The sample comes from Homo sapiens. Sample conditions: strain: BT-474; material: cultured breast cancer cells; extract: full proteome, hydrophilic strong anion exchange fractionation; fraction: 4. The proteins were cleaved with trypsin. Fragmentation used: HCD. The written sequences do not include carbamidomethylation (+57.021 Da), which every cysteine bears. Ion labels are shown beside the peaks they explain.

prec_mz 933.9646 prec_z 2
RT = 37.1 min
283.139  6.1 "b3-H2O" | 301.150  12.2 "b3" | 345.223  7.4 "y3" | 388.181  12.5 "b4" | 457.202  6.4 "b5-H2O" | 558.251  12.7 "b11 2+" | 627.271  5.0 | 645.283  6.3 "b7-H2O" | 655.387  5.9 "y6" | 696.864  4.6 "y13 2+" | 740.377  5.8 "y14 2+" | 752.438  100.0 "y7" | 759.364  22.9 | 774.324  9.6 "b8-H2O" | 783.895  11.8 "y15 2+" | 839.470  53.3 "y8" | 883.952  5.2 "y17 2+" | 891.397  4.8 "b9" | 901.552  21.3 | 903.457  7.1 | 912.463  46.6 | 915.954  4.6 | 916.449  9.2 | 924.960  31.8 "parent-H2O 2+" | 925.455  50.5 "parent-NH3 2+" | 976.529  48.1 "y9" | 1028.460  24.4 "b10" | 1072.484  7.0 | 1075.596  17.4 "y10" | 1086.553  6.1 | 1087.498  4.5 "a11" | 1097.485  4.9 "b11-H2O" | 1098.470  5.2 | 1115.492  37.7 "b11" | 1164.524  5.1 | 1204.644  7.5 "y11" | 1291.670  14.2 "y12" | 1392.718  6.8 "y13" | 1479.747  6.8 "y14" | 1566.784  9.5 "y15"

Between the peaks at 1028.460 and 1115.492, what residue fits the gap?
Difference 87.032, in line with serine (S) (residue mass 87.032).

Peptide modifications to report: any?
The answer is yes: carbamylation on the N-terminus.

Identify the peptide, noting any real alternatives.
#1 (+43.01)-GSISSTSEVHSPPNVGLR	very strong, 99%

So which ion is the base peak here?
You are looking at y7 at m/z 752.438, which corresponds to the last 7 residues (PPNVGLR), charge 1+.

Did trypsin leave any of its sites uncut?
No missed sites.

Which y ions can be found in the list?
y3, y6, y7, y8, y9, y10, y11, y12, y13, y14, y15 and y17.